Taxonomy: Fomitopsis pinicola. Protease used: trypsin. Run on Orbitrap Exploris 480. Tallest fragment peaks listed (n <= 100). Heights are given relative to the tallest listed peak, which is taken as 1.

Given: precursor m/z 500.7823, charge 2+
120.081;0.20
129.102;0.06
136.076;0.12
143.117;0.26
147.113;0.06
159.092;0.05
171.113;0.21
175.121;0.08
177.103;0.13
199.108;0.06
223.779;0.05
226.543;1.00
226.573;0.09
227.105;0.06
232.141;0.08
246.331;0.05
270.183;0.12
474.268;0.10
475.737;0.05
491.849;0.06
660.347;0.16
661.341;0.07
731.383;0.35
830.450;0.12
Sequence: GLVAWLEGR - almost certain
Formula: C46H73N13O12
Calculated monoisotopic mass: 999.5502 Da
Precursor error: -0.1 ppm
Matched intensity: 42%
Backbone bonds with an ion: 6 of 8
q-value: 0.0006
Protein match: S-methyl-5'-thioadenosine phosphorylase (FOMPIDRAFT_1163698, S8E3Q6)
Position in protein: 143-151
Neutral mass: 999.550 Da
Fragment ions:
y6 731.383
a2 143.117
b2 171.113
y5 660.347
b3 270.183
y7 830.450
y4 474.268
y1 175.121
y2 232.141
imm W 159.092